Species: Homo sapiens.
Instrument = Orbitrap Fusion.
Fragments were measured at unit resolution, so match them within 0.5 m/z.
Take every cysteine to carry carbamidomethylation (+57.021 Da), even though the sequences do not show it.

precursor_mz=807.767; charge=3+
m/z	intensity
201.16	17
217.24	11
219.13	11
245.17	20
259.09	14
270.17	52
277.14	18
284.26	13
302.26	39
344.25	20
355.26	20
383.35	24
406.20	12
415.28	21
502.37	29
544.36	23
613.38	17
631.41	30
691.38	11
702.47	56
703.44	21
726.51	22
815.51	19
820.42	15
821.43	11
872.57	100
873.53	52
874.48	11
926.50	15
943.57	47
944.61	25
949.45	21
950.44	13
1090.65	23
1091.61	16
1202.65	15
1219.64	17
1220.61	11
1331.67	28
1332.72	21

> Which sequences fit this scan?
1. VGILPFVAEFEEFAGLAESIFK[+8.0142] (prob. 0.99)

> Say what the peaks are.
872.57 (y8+), 702.47 (y6+), 270.17 (b3+), 873.53 (y8+ isotope), 943.57 (y9+), 302.26 (y2+), 631.41 (y5+), 502.37 (y4+), 1331.67 (b12+ or y12-NH3+), 944.61 (y9+ isotope), 383.35 (b4+), 1090.65 (y10+), 726.51 (b7+), 703.44 (y6+ isotope), 415.28 (y3+), 815.51 (y7+), 613.38 (y5-H2O+), 1219.64 (y11+), 1091.61 (y10+ isotope), 1202.65 (b11+), 926.50 (b9+), 284.26 (y2-H2O+), 1220.61 (y11+ isotope)

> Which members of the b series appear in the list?
b3, b4, b7, b9 and b11.

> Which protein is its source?
Exocyst complex component 1 (EXOC1, Q9NV70), residues 669 to 690.

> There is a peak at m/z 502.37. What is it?
That's y4+ at m/z 502.37, in other words the last 4 residues (SIFK), charge 1+.

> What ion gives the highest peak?
For m/z 872.57, the assignment is y8+: the last 8 residues (GLAESIFK), charge 1+.